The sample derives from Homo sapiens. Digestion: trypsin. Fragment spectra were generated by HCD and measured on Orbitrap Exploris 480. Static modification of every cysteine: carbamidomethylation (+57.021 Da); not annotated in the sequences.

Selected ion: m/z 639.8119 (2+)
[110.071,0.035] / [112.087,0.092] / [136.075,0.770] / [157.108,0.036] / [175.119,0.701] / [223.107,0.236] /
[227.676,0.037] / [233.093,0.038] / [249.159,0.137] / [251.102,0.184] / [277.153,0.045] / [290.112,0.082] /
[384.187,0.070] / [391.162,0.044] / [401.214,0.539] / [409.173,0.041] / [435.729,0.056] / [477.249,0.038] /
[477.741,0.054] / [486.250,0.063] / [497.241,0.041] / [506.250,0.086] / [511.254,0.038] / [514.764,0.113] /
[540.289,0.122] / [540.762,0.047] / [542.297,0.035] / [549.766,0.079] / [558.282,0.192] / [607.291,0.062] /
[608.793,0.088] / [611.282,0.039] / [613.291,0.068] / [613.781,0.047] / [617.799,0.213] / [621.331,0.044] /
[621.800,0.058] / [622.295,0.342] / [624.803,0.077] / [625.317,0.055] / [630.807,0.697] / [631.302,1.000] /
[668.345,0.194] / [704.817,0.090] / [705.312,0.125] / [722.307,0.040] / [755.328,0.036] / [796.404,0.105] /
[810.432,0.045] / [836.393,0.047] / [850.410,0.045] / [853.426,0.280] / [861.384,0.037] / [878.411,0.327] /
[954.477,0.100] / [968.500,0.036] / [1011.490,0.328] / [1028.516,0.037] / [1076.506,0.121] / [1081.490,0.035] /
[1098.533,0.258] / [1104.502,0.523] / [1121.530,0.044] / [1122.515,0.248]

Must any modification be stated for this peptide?
No.

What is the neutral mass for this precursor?
M = (m/z − 1.00728) × 2 = 1277.609 Da.

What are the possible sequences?
YSGTGQQRPER 99%

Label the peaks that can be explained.
631.302 -> precursor-NH3²⁺, 136.075 -> immonium Y, 175.119 -> y1, 630.807 -> precursor-H2O²⁺, 401.214 -> y3, 1104.502 -> b10, 1011.490 -> y9-NH3, 878.411 -> b8, 853.426 -> y7-NH3, 1098.533 -> y10-NH3, 223.107 -> a2, 668.345 -> y5-NH3, 558.282 -> y10²⁺, 251.102 -> b2, 540.289 -> y4-NH3, 1076.506 -> a10, 514.764 -> y9²⁺, 796.404 -> y6-NH3, 954.477 -> y8-NH3, 112.087 -> immonium R-NH3, 506.250 -> y9-NH3²⁺, 290.112 -> b3-H2O, 549.766 -> y10-NH3²⁺, 384.187 -> y3-NH3, 486.250 -> y8²⁺, 435.729 -> y7²⁺, 477.741 -> y8-NH3²⁺, 850.410 -> a8, 391.162 -> b4-H2O, 409.173 -> b4, 722.307 -> b7, 233.093 -> b2-H2O, 477.249 -> y8-H2O²⁺, 1028.516 -> y9, 861.384 -> b8-NH3, 157.108 -> y1-H2O

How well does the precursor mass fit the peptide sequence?
theoretical_mz=639.8129; error=-1.6 ppm.

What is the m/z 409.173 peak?
Ion: b4. m/z: 409.173. Corresponds to the first 4 residues (YSGT), charge 1+.